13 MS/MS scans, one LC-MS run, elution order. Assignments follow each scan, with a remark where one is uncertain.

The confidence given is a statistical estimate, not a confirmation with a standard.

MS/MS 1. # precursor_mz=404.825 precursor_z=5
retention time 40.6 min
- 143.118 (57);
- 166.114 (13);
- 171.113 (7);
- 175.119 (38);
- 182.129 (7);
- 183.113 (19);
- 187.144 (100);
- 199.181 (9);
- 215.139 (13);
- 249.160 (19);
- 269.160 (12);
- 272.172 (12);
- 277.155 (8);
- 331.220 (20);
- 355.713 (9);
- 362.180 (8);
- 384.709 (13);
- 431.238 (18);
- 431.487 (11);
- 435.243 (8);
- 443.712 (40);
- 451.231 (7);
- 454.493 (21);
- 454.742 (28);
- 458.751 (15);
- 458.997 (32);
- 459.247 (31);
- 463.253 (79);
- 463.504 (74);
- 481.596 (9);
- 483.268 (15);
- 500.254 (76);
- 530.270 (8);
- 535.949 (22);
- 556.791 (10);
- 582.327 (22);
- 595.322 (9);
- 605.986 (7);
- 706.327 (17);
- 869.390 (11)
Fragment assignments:
- 175.12: y1 +R
- 272.17: y2 +P
- 483.27: y4 +PN
- 384.71: y6^2+ +ER
- 171.11: b2 +GL
- 143.12: a2
Top hit: GLQVYRLHREERPNPR
Estimated confidence: high
Molecular formula: C87H142N32O24; Bonds covered: 5 of 15; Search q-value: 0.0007; Observed mass: 2019.089 Da

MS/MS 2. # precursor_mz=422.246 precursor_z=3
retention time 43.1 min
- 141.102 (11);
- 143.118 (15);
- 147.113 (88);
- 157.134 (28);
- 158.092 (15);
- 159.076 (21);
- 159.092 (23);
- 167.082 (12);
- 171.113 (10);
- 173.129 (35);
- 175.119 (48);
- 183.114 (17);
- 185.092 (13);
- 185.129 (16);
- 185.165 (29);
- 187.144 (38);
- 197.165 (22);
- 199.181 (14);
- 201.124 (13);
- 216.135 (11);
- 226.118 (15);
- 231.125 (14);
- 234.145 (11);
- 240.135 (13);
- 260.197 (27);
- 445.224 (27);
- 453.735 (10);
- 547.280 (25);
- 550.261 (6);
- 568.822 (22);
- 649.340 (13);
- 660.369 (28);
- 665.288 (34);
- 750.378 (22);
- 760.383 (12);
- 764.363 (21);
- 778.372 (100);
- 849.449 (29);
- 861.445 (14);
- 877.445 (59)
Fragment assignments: nothing assigned
Top hit: unassigned
Observed mass: 1263.716 Da

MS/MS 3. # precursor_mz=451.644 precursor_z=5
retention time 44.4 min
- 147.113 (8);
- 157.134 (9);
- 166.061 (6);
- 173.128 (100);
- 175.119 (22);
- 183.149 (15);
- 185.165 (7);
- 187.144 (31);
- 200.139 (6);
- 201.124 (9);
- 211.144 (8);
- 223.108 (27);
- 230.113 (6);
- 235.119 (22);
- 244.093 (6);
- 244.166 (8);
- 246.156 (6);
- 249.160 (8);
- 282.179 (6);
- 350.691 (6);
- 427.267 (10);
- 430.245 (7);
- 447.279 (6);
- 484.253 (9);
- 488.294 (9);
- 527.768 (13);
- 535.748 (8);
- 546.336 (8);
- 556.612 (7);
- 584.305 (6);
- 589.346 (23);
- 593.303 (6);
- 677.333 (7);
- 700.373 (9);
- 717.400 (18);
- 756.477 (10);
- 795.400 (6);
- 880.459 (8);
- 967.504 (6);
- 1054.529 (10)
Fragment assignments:
- 175.12: y1 +R
- 246.16: y2 +A
- 488.29: y4 +NK
- 589.35: y5 +T
- 717.40: y6 +Q
- 880.46: y7 +Y
- 967.50: y8 +S
- 484.25: y8^2+
- 1054.53: y9 +S
- 527.77: y9^2+
- 584.31: y10^2+ +L
- 201.12: b2 +SL
- 700.37: y6-NH3
- 350.69: y6-NH3^2+
- 173.13: a2
- 183.15: int LP-CO
- 200.14: int KA
- 211.14: int LP
- 230.11: int QT
- 235.12: int PH
- 244.09: int EN
- 282.18: int PLA
Top hit: SLPHENKPLALSSYQTNKAR
Estimated confidence: very high
Molecular formula: C98H160N30O31; Bonds covered: 10 of 19; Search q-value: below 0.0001; Observed mass: 2253.184 Da

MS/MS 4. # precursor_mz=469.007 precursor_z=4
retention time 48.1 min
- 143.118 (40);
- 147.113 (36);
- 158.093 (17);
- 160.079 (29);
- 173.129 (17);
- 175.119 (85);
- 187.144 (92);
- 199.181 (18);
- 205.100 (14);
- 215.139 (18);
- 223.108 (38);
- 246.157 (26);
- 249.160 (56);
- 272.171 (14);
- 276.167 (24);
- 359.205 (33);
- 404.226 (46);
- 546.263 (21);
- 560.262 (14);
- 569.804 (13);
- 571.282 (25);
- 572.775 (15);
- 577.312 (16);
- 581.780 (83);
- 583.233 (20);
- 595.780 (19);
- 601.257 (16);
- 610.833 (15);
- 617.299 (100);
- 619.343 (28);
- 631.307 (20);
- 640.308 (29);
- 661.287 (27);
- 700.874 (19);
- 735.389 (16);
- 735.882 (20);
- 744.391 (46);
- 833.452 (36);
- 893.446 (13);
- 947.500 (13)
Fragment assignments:
- 175.12: y1 +R
- 276.17: y2 +T
- 404.23: y3 +Q
- 569.80: y9^2+
- 619.34: y10^2+ +V
- 700.87: y11^2+ +Y
- 744.39: y12^2+ +S
- 158.09: y1-NH3
- 610.83: y10-NH3^2+
- 735.88: y12-NH3^2+
Top hit: SGLKSYVVRLDNHQTR
Estimated confidence: high
Molecular formula: C80H133N27O25; Bonds covered: 7 of 15; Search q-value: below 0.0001; Observed mass: 1871.999 Da

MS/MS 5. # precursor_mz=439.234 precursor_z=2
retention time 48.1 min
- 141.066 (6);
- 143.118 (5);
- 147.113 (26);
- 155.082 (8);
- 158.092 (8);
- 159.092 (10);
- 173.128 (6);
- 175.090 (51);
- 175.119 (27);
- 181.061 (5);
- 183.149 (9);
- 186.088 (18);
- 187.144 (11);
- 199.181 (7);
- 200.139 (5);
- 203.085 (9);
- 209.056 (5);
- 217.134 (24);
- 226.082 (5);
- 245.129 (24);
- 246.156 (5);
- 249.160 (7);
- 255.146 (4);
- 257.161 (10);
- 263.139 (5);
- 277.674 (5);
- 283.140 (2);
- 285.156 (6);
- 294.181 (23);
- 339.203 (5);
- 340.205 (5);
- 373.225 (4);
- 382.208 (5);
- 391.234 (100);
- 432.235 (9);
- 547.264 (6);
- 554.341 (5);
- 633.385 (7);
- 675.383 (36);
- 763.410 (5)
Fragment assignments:
- 147.11: y1 +K
- 294.18: y2 +F
- 391.23: y3 +P
- 675.38: y7
- 203.09: b2 +AM
- 373.23: y3-H2O
- 175.09: a2
- 186.09: int GGA
- 217.13: int PF-CO
- 245.13: int PF
- 285.16: int GGAV
Top hit: AMGGAVPFK
Estimated confidence: very high
Molecular formula: C40H64N10O10S; Bonds covered: 4 of 8; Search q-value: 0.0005; Observed mass: 876.453 Da

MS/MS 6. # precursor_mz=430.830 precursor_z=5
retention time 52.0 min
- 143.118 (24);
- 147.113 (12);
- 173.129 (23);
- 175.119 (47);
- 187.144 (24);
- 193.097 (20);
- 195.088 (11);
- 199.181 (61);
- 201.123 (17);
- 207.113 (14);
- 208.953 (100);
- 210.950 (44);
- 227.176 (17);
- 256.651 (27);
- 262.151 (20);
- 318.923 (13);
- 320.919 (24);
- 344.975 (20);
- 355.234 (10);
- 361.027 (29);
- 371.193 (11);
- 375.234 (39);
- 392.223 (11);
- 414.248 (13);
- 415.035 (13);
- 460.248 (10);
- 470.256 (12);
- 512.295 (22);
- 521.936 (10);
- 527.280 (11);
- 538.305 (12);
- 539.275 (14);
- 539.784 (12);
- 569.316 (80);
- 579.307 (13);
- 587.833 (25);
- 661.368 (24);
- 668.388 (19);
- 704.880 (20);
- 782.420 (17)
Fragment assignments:
- 175.12: y1 +R
- 262.15: y2 +S
- 375.23: y3 +L
- 512.30: y4 +H
- 256.65: y4^2+
- 569.32: y5 +G
- 668.39: y6 +V
- 782.42: y7 +N
- 460.25: y8^2+ +H
- 538.31: y9^2+ +R
- 587.83: y10^2+ +V
- 392.22: y10^3+
- 661.37: y11^2+ +F
- 704.88: y12^2+ +S
- 470.26: y12^3+
- 527.28: y14^3+ +GN
- 227.18: b2 +LL
- 355.23: b3 +Q
- 199.18: a2
- 173.13: int LS-CO
- 195.09: int GH
- 201.12: int LS
- 371.19: int LQE
Top hit: LLQESGNSFVRHNVGHLSR
Estimated confidence: very high
Molecular formula: C92H148N32O28; Bonds covered: 15 of 18; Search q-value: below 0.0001; Observed mass: 2149.114 Da

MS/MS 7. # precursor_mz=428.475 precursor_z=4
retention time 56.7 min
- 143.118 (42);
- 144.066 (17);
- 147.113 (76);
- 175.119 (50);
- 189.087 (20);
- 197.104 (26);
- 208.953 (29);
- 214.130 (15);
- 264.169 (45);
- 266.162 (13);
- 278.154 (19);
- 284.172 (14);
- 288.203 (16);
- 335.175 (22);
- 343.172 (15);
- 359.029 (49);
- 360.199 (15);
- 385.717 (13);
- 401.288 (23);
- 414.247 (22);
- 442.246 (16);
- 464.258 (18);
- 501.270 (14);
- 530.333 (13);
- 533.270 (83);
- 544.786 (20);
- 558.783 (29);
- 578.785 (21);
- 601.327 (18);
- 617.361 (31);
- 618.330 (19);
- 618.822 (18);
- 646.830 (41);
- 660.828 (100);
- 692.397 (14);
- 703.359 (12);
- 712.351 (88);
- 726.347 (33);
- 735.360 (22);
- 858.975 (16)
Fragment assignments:
- 147.11: y1 +K
- 278.15: y2 +M
- 335.18: y3 +G
- 578.79: y10^2+
- 533.27: y14^3+
- 143.12: a2
- 343.17: int GRE
Top hit: IGREVATRMQSFGMK
Estimated confidence: high
Molecular formula: C72H123N23O21S2; Bonds covered: 5 of 14; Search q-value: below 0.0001; Observed mass: 1709.871 Da

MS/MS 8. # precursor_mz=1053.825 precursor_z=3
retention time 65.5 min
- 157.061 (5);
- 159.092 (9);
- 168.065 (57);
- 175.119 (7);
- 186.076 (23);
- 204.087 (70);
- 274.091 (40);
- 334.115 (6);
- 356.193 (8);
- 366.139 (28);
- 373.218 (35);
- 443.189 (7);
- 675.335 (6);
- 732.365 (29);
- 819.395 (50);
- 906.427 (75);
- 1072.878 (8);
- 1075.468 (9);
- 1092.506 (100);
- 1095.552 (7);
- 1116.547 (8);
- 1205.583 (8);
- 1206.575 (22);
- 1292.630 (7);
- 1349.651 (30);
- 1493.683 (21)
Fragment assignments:
- 175.12: y1 +R
- 373.22: y3 +PT
- 675.34: y6 +SSQ
- 732.37: y7 +G
- 819.40: y8 +S
- 906.43: y9 +S
- 1092.51: y10 +W
- 1205.58: y11 +I
- 1292.63: y12 +S
- 1349.65: y13 +G
- 1493.68: y15 +GS
- 1206.58: b13
- 356.19: y3-NH3
- 443.19: b6-H2O
- 1075.47: b12-H2O
- 159.09: imm. W
Top hit: AGSSGTGSSSKWIAGSSGTGSGSIWSSGSSQPTR
Estimated confidence: high
Molecular formula: C129H203N41O52; Bonds covered: 12 of 33; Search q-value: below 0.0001; Observed mass: 3158.453 Da

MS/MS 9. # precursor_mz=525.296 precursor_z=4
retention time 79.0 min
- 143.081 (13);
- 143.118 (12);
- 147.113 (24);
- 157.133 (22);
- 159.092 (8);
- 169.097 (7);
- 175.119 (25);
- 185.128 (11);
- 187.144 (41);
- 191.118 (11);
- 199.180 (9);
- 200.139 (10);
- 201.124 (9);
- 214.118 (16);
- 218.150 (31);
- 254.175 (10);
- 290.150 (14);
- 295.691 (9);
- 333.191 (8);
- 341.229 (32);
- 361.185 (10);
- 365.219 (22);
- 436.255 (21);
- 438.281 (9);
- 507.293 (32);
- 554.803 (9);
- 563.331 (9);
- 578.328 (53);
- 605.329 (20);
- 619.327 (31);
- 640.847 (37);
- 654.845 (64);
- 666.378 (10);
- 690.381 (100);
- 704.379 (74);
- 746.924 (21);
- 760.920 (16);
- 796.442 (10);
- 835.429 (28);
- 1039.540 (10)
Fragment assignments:
- 147.11: y1 +K
- 218.15: y2 +A
- 365.22: y3 +F
- 436.26: y4 +A
- 507.29: y5 +A
- 578.33: y6 +A
- 185.13: b2 +AL
- 341.23: b3 +R
- 438.28: b4 +P
- 666.38: b6 +PM
- 554.80: b10^2+
- 619.33: b11^2+ +E
- 654.85: b12^2+ +A
- 704.38: b13^2+ +V
- 760.92: b14^2+ +I
- 796.44: b15^2+ +A
- 200.14: y2-H2O
- 201.12: y2-NH3
- 157.13: a2
- 143.08: int AA
- 214.12: int AAA
- 290.15: int AAF
- 361.19: int AAAF
Top hit: ALRPPMSQAREAVIAAAFAK
Estimated confidence: very high
Molecular formula: C93H156N28O25S; Bonds covered: 14 of 19; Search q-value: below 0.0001; Observed mass: 2097.155 Da

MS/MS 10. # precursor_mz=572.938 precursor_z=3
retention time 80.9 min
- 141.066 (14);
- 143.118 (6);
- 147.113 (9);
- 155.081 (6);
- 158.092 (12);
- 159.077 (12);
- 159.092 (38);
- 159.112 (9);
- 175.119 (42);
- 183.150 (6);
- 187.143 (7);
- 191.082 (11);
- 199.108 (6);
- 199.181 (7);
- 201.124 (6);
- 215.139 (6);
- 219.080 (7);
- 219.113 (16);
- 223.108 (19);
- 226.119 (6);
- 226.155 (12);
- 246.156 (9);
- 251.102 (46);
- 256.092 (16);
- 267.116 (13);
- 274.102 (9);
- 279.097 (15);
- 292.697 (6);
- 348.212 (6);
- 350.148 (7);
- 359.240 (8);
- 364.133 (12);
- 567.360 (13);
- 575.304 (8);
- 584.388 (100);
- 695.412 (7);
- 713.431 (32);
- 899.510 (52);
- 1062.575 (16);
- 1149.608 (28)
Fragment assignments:
- 175.12: y1 +R
- 246.16: y2 +A
- 359.24: y3 +L
- 584.39: y5 +PK
- 292.70: y5^2+
- 713.43: y6 +E
- 899.51: y7 +W
- 1062.58: y8 +Y
- 1149.61: y9 +S
- 575.30: y9^2+
- 159.08: b2 +AS
- 274.10: b3 +D
- 158.09: y1-NH3
- 567.36: y5-NH3
- 348.21: y6-H2O^2+
- 141.07: b2-H2O
- 256.09: b3-H2O
- 219.08: int MS
- 223.11: int SY-CO
- 226.16: int PK
- 251.10: int SY
- 279.10: int DY
- 350.15: int YW
- 159.09: imm. W
Top hit: ASDYMSYWEPKLAR
Estimated confidence: very high
Molecular formula: C78H113N19O23S; Bonds covered: 10 of 13; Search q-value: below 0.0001; Observed mass: 1715.792 Da

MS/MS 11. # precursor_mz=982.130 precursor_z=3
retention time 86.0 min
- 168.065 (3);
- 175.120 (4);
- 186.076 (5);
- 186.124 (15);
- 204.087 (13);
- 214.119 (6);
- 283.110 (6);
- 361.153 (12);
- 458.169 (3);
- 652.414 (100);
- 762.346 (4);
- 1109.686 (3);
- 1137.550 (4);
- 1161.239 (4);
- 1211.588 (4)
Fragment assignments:
- 175.12: y1 +R
- 652.41: y6
- 1137.55: y21^2+
- 214.12: b2 +NV
- 361.15: b3 +M[Oxidation]
- 186.12: a2
Top hit: NVM[Oxidation]YFDGNSDASTIKENQFDPPIVAR
Estimated confidence: low
Observed mass: 2943.368 Da

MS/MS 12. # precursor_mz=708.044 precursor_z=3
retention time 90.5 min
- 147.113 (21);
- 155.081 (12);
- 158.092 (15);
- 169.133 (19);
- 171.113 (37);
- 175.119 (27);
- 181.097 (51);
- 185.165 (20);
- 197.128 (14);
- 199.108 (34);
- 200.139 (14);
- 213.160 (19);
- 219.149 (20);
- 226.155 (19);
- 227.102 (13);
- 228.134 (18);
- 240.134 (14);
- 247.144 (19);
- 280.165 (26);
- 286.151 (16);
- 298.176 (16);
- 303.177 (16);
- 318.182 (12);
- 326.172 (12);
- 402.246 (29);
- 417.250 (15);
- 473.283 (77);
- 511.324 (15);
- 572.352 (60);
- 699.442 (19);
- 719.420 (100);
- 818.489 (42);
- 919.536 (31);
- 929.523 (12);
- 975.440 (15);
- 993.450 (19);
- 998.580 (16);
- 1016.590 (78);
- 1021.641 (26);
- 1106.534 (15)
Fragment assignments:
- 175.12: y1 +R
- 303.18: y3 +AG
- 402.25: y4 +V
- 473.28: y5 +A
- 572.35: y6 +V
- 719.42: y7 +F
- 818.49: y8 +V
- 919.54: y9 +T
- 1016.59: y10 +P
- 993.45: b9
- 1106.53: b10 +I
- 158.09: y1-NH3
- 286.15: y3-NH3
- 998.58: y10-H2O
- 975.44: b9-H2O
- 171.11: int VA
- 181.10: int PT-H2O
- 199.11: int PT
- 200.14: int KA
- 219.15: int VF-CO
- 228.13: int VAG
- 247.14: int VF
- 280.17: int SIP-H2O
- 298.18: int SIP
- 318.18: int FVA
- 417.25: int VFVA
Top hit: IKAEYEGDSIPTVFVAVAGR
Estimated confidence: very high
Molecular formula: C96H152N24O30; Bonds covered: 10 of 19; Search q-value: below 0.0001; Observed mass: 2121.110 Da

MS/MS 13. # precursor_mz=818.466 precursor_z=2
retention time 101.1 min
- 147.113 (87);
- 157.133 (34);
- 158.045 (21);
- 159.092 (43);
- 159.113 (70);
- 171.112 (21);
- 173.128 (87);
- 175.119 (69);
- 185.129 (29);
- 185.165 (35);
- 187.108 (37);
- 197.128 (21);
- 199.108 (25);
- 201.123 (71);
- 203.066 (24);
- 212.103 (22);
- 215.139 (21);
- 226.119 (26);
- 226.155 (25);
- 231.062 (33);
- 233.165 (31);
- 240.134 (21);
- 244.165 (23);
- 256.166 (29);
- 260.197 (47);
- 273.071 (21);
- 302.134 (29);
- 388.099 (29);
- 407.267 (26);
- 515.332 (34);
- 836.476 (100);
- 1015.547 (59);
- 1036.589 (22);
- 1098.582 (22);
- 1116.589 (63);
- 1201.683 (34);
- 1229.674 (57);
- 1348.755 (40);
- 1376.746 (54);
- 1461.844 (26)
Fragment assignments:
- 147.11: y1 +K
- 260.20: y2 +L
- 407.27: y3 +F
- 201.12: b2 +SL
- 1015.55: b9
- 1116.59: b10 +T
- 1229.67: b11 +I
- 1376.75: b12 +F
- 1098.58: b10-H2O
- 173.13: a2
- 1201.68: a11
- 1348.76: a12
Top hit: SLLESLRTDTIFLK
Estimated confidence: high
Molecular formula: C74H126N18O23; Bonds covered: 6 of 13; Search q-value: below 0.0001; Observed mass: 1634.917 Da

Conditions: Sample: Equus caballus. The proteins were cleaved with trypsin. Precursor fragmentation: HCD.